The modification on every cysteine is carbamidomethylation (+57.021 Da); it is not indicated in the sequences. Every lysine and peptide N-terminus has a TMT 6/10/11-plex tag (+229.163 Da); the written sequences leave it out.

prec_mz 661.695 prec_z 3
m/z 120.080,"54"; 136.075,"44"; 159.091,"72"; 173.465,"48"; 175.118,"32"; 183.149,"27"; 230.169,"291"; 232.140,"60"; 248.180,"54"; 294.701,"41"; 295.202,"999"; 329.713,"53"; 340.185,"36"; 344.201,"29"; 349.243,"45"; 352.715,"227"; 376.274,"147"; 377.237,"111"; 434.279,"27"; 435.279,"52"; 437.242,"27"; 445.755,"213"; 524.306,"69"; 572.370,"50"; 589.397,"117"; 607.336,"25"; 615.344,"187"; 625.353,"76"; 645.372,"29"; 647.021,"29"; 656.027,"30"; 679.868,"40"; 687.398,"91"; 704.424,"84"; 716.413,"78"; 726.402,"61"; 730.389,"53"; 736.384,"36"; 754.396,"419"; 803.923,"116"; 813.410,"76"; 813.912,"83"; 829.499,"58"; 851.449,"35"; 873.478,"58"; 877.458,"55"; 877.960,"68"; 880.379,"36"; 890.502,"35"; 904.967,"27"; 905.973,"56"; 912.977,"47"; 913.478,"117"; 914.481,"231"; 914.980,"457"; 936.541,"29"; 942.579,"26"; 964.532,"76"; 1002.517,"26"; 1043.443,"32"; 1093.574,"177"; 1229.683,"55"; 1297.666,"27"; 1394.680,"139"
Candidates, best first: {"FFTEPIEWN(deam)GRK": "confident"}
Mods: deamidation on N9
Cleavages seen: 10 of 11
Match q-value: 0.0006
Taxon: Chaetomium thermophilum
Precursor neutral mass: 1982.063 Da
Labelled peaks:
295.202  y_3++
754.396  b_4
230.169  cleaved tag
352.715  y_4++
445.755  y_5++
615.344  y_8++
1093.574  b_7
376.274  y_1
1394.680  b_9
589.397  y_3
803.923  y_11++
377.237  b_1
687.398  y_4-NH3
704.424  y_4
625.353  b_3
964.532  b_6
159.091  imm(W)
524.306  b_2
726.402  a_4
873.478  y_5-NH3
1229.683  y_8
120.080  imm(F)
730.389  y_10++
572.370  y_3-NH3
349.243  a_1
679.868  y_9++
340.185  internal-EPI
736.384  b_4-H2O
890.502  y_5
851.449  b_5
344.201  y_4-NH3++
936.541  a_6
437.242  y_5-NH3++
1002.517  y_6-NH3

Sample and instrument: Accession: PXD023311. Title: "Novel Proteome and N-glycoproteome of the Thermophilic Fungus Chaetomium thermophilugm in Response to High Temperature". Sampled organism(s): Thermochaetoides thermophila. The protease used was trypsin. Acquired on Q Exactive Plus with HCD.